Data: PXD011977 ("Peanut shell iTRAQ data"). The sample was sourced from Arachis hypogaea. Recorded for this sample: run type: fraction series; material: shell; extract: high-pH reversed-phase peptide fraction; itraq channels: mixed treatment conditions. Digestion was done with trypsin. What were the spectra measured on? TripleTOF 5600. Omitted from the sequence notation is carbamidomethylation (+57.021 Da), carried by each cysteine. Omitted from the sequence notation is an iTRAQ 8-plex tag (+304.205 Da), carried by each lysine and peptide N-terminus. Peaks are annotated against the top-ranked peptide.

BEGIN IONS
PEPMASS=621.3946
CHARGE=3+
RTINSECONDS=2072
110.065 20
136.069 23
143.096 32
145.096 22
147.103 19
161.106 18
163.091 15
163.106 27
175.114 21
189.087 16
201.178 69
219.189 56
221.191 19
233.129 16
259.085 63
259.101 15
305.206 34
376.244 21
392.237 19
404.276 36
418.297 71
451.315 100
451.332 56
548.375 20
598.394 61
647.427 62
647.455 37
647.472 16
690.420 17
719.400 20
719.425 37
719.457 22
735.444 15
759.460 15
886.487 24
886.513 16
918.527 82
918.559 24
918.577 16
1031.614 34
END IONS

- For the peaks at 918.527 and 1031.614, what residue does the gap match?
  Peak-to-peak difference 113.087; matches leucine or isoleucine (L/I), residue mass 113.084.

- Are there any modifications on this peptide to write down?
  No, nothing to report.

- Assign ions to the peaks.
  m/z 451.315: y1+ +K
m/z 647.427: y3+ +PV
m/z 418.297: b1+ +L
m/z 690.420: b4+ +GSQ
m/z 918.527: b6+ +LD
m/z 1031.614: b7+ +I

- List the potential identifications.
  LGSQLDILAPVK (confidence 99%)

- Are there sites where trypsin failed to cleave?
  No.

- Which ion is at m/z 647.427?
  You are looking at y3+ at m/z 647.427, which corresponds to the last 3 residues (PVK), charge 1+.